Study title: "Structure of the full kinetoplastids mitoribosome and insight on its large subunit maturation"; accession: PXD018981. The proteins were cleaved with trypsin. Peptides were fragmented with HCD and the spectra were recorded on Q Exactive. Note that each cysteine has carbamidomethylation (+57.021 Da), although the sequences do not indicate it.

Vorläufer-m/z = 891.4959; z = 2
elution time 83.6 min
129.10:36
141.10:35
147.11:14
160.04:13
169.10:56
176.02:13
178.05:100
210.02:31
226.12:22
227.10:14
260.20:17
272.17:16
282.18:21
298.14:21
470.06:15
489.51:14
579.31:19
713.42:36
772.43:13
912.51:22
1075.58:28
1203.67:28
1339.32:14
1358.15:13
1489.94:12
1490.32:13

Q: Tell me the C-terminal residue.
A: K, lysine.

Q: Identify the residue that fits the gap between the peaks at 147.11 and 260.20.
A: Spacing 113.09 -> leucine or isoleucine (L/I), residue mass 113.08.

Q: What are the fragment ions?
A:
  147.11 y1 +K
  260.20 y2 +L
  713.42 y6
  912.51 y8 +AQ
  1075.58 y9 +Y
  1203.67 y10 +K
  169.10 b2 +AP
  298.14 b3 +E
  579.31 b6 +PAI
  129.10 y1-H2O
  141.10 a2
  226.12 internal QP
  227.10 internal PE
  282.18 internal PAI

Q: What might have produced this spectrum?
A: APEPAIKYAQPQEVLK (confidence 99%)